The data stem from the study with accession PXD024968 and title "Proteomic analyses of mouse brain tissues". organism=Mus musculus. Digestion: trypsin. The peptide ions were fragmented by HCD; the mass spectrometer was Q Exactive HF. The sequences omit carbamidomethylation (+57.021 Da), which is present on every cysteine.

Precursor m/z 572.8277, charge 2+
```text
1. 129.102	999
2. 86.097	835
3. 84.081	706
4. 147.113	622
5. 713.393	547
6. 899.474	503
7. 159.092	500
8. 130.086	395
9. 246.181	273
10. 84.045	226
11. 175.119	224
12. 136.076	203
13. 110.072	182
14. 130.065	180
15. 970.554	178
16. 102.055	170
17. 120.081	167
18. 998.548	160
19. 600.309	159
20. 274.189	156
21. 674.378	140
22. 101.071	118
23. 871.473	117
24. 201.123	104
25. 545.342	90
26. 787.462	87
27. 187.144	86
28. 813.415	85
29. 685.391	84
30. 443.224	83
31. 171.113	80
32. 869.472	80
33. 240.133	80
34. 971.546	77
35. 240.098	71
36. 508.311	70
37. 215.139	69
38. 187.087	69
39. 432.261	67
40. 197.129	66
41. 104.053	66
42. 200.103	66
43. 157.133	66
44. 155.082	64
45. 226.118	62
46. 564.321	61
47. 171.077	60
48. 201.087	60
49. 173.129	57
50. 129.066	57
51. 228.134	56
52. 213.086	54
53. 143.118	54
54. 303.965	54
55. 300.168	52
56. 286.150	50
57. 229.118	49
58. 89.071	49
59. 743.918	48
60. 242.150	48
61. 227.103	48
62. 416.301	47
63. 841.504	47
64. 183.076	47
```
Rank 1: ERNSLLWVK
Est. probability: 50%
Not ruled out: ERNSILWVK 50%
Mass alone cannot separate the I and L versions.
Peak annotations, assuming the first: 84.045 -> Imm-E-18; 84.081 -> Imm-K-17; 86.097 -> Imm-L/I; 102.055 -> a1; 129.102 -> y1-18; 130.086 -> y1-17; 147.113 -> y1; 159.092 -> Imm-W; 173.129 -> internal SL-28; 201.123 -> internal SL; 246.181 -> y2; 286.150 -> b2; 300.168 -> internal LW; 432.261 -> y3; 508.311 -> y8(2+); 545.342 -> y4; 600.309 -> b5; 713.393 -> b6; 871.473 -> a7; 899.474 -> b7; 998.548 -> b8